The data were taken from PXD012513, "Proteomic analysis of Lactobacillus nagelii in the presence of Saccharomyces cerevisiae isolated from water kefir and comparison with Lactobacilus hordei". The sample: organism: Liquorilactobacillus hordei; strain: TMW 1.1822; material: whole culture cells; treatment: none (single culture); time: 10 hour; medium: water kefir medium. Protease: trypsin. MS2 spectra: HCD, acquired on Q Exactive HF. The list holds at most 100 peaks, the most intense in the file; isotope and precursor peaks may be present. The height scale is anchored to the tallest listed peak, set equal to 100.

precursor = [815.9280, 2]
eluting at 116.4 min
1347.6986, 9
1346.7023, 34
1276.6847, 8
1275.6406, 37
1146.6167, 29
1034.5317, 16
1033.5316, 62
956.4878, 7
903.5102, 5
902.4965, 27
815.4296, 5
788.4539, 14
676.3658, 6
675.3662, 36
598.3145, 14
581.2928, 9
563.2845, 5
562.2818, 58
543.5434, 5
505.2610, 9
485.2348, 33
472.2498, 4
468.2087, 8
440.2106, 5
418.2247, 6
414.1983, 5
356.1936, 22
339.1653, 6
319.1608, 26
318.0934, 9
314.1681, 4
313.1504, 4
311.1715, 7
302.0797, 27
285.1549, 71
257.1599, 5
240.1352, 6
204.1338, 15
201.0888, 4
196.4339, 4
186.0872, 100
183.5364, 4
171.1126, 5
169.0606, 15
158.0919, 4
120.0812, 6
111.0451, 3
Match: ANVAEIMNIIGSVDGK
Confidence in the match: 0.99
Modified residues: none
Theoretical neutral mass: 1629.8396 Da
Cleavages seen: 13 of 15
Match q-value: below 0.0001
Order not shown by the fragments: A1-N2, G15-K16
Marked peaks:
| m/z | ion |
|---|---|
| 158.0919 | a(2) |
| 169.0606 | b(2)-NH3 |
| 171.1126 | internal VA |
| 186.0872 | b(2) |
| 201.0888 | internal AE |
| 204.1338 | y(2) |
| 257.1599 | a(3) |
| 285.1549 | b(3) |
| 314.1681 | internal AEI |
| 319.1608 | y(3) |
| 339.1653 | b(4)-NH3 |
| 356.1936 | b(4) |
| 414.1983 | internal NVAE |
| 418.2247 | y(4) |
| 468.2087 | b(5)-NH3 |
| 485.2348 | b(5) |
| 505.2610 | y(5) |
| 562.2818 | y(6) |
| 563.2845 | y(6) M+1 |
| 581.2928 | b(6)-NH3 |
| 598.3145 | b(6) |
| 675.3662 | y(7) |
| 676.3658 | y(7) M+1 |
| 788.4539 | y(8) |
| 902.4965 | y(9) |
| 956.4878 | b(9) |
| 1033.5316 | y(10) |
| 1034.5317 | y(10) M+1 |
| 1146.6167 | y(11) |
| 1346.7023 | y(13) |
| 1347.6986 | y(13) M+1 |